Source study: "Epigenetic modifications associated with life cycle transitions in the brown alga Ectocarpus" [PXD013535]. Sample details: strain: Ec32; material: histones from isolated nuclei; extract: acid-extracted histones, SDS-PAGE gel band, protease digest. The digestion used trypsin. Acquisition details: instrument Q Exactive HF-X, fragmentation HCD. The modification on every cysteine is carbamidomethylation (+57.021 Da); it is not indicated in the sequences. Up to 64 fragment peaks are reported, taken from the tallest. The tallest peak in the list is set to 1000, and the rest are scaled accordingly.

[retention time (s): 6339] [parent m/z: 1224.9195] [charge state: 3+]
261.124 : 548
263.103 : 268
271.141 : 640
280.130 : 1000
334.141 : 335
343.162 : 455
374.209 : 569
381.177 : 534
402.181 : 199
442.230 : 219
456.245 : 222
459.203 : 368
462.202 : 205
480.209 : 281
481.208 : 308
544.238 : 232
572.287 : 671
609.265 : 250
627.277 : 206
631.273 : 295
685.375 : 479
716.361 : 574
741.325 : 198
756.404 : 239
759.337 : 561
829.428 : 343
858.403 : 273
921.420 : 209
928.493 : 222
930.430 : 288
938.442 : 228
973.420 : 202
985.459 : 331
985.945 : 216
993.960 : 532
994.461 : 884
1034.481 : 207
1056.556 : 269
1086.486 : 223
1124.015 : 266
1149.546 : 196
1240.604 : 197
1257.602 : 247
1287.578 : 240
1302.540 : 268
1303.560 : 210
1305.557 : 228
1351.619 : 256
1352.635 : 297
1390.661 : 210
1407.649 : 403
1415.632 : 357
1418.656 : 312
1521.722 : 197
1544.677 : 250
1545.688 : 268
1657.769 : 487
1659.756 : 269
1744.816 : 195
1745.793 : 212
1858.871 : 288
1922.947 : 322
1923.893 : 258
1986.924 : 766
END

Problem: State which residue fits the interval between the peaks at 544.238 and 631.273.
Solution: That is a gap of 87.035, so it matches serine (S) (residue mass 87.032).

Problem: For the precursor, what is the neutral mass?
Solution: 3671.737 Da = 3 × (m/z − 1.00728).

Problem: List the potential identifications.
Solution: AAQMGILAM(ox)M(ox)VHEELSNQPYIINDLVGASYTFN (very strong)

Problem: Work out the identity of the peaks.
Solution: 261.124 int(PY), 263.103 y2-NH3, 271.141 b3, 280.130 y2, 343.162 int(IND), 374.209 int(PYI), 381.177 y3, 402.181 b4, 442.230 int(NDLV), 456.245 int(IIND), 459.203 b5, 544.238 y4, 572.287 b6, 631.273 y5, 685.375 b7, 716.361 int(PYIIND), 741.325 y7-H2O, 756.404 b8, 759.337 y7, 858.403 y8, 921.420 b17-NH3²⁺, 985.459 b18-NH3²⁺, 993.960 b18²⁺, 994.461 b18²⁺ 13C, 1124.015 b20²⁺, 1149.546 b11, 1351.619 b24²⁺, 1415.632 b13, 1521.722 b28²⁺, 1544.677 b14, 1545.688 b14 13C, 1657.769 b15, 1744.816 b16, 1858.871 b17, 1986.924 b18

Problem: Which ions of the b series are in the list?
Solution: b3, b4, b5, b6, b7, b8, b11, b13, b14, b15, b16, b17, b18, b20, b24 and b28.